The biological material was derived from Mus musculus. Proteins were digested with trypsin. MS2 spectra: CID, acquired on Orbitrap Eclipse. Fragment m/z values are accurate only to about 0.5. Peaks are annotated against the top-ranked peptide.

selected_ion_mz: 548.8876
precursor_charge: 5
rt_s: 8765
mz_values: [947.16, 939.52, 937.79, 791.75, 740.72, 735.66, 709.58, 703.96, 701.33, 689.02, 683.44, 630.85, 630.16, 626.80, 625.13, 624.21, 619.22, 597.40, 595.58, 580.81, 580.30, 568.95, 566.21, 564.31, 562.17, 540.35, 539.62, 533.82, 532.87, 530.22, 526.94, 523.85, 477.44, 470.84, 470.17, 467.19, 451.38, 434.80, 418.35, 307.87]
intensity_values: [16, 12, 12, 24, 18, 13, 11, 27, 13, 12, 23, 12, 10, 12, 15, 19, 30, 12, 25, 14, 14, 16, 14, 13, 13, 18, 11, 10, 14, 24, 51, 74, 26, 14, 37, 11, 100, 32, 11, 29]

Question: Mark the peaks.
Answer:
451.38  y1
307.87  y2 2+
701.33  y3
523.85  y6 2+
630.85  y8 2+
477.44  b2
624.21  b3
434.80  b5 2+
939.52  b6
526.94  b7 2+
626.80  b9 2+
791.75  b12 2+
597.40  y2-NH3
947.16  b15-H2O 2+
683.44  b10 2+ or y3-H2O

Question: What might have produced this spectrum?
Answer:
* (+304.21)-TAFDEAIAELDTLSEESYK(+304.21), probability 99%